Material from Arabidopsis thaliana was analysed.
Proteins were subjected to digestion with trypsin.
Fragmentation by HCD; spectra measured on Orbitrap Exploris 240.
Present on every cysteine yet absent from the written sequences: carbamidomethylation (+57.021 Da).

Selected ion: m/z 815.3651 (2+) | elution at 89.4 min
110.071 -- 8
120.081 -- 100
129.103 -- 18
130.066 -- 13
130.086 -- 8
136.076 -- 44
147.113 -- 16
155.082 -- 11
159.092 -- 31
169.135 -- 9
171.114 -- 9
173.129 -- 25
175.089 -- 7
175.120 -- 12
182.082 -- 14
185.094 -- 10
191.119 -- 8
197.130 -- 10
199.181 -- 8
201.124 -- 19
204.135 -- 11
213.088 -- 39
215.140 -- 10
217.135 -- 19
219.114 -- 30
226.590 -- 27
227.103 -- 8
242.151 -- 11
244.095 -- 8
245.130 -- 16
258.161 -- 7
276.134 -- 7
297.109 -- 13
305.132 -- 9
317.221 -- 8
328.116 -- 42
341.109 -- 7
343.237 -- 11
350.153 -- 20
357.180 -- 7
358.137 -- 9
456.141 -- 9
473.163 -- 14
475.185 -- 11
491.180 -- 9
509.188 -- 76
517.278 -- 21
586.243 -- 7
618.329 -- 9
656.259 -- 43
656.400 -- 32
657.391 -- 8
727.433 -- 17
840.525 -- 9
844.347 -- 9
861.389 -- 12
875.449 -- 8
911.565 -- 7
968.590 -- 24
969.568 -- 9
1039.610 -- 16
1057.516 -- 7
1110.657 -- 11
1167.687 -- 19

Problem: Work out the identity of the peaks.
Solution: {"y1 +Y": 182.082, "y2 +D": 297.109, "y4 +PD": 509.188, "y5 +F": 656.259, "b3 +DNQ": 358.137, "b4 +D": 473.163, "b5 +L": 586.243, "y4-18": 491.180, "b3-17": 341.109, "b4-17": 456.141, "b7-17": 844.347, "int PDD": 328.116, "int QDL": 357.180, "int FPDD": 475.185, "imm. F": 120.081, "imm. Y": 136.076}

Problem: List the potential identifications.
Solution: DNQDLQFIFPDDY
How sure: 99%
Other contenders: -
Looks chimeric with: FAMLGAAGAIAPEILGK, charge 2, m/z 815.47; its peaks: y1 147.113, y2 204.135, b2 219.114, y3 317.221, b3 350.153, y6 656.400, y7 727.433, y8 840.525, y9 911.565, y12 1110.657